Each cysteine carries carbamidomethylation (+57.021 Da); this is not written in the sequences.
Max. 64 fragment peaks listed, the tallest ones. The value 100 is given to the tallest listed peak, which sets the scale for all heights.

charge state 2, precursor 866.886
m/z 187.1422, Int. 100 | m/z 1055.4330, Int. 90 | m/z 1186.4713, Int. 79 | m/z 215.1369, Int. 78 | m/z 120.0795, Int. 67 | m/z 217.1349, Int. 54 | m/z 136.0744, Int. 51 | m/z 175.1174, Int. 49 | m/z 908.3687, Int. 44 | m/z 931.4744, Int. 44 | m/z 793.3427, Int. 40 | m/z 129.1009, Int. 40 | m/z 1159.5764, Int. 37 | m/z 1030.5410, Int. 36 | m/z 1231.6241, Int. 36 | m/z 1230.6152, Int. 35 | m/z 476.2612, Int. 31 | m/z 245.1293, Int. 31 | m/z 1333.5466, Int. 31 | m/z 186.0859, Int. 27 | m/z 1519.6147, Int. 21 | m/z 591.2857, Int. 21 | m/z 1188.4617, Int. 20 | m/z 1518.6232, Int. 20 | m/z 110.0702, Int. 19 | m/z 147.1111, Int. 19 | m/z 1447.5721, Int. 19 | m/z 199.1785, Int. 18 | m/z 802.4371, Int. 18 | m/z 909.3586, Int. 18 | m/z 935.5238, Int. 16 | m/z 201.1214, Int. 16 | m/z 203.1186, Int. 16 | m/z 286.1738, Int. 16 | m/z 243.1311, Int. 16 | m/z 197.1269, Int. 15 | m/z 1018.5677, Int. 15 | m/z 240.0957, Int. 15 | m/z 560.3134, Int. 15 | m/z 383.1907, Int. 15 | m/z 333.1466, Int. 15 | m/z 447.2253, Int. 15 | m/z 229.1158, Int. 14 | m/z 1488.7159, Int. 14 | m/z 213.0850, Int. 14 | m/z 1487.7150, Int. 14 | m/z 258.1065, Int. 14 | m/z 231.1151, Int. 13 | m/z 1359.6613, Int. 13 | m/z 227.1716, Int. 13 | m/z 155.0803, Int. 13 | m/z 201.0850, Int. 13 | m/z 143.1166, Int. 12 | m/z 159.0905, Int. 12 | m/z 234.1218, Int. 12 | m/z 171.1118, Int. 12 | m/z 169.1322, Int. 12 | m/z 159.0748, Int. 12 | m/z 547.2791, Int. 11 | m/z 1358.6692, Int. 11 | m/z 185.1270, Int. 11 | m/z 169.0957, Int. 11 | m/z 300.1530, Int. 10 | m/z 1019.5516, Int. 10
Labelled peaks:
  175.1174 y1 +R
  476.2612 y4 +AMV
  591.2857 y5 +D
  793.3427 y7 +SD
  908.3687 y8 +D
  1055.4330 y9 +F
  1186.4713 y10 +M
  1333.5466 y11 +F
  1447.5721 y12 +N
  1518.6232 y13 +A
  215.1369 b2 +TL
  286.1738 b3 +A
  547.2791 b5 +NF
  197.1269 b2-H2O
  383.1907 b4-NH3
  187.1422 a2
  185.1270 internal LA
  186.0859 internal AN
  203.1186 internal MV-CO
  231.1151 internal MV
  120.0795 imm. F
  1519.6147 y13 M+1
Likeliest peptide: TLANFMFDSDDAMVR (prob. 0.99)
Mods: none
Explained intensity: 49%

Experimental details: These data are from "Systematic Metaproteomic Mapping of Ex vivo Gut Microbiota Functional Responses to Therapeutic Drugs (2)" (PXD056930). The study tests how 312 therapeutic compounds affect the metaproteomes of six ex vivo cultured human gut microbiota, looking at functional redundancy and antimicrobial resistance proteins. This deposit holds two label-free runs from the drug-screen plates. Ex vivo fecal microbiota cultured with drugs; proteins trypsin-digested; label-free nanoLC-MS/MS on C18 tip column, 1 h gradient, Orbitrap Exploris 480, DDA top-15 HCD. The peptides come from proteins digested with trypsin. Acquisition details: instrument Orbitrap Exploris 480, fragmentation HCD.